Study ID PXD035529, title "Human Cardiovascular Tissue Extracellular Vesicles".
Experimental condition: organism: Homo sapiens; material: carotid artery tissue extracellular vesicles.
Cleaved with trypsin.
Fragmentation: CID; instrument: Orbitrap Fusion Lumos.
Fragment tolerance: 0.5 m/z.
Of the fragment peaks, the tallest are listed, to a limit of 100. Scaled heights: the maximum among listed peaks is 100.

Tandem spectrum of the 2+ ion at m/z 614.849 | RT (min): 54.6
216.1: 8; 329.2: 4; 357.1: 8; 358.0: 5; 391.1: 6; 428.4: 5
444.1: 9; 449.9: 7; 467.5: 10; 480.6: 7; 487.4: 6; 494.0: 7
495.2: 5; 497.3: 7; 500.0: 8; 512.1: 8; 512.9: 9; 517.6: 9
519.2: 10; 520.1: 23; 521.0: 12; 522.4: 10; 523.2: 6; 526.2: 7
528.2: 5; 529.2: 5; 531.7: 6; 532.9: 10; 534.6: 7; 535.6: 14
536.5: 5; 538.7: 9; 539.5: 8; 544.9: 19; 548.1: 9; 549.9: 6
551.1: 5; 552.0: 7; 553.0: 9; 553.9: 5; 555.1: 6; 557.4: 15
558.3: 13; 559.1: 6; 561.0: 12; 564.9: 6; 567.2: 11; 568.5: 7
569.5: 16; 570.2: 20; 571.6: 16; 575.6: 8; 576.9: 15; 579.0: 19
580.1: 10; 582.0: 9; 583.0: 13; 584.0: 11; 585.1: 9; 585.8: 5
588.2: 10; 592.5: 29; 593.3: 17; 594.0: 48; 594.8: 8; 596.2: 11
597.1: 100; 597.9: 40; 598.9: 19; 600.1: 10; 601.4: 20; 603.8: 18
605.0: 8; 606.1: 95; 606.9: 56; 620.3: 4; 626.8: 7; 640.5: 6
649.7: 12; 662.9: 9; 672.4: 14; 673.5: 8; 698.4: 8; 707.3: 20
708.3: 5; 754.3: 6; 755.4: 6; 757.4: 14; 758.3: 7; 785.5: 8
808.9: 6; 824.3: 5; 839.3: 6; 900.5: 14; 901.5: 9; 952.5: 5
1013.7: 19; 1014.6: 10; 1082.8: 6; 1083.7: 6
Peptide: TNLDLANNILK, probability 99%
Monoisotopic mass: 1227.6823 Da; Share of listed intensity explained: 19%; Bonds covered: 7 of 10; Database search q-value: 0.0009; From protein: Ig-like domain-containing protein,Transglutaminase-like superfamily protein (NCTC503_01909, A0A4U9RJ84); Organism: Hathewaya histolytica; Neutral mass: 1227.683 Da; Order taken from the database: T1-N2, N8-L10
Marked peaks: 606.1 = parent-H2O++ | 601.4 = y5 | 1013.7 = y9 | 557.4 = b5 | 672.4 = y6 | 900.5 = y8 | 1014.6 = y9 isotope | 901.5 = y8 isotope | 216.1 = b2 | 785.5 = y7 | 1082.8 = b10 | 487.4 = y4 | 952.5 = b9-NH3 | 329.2 = b3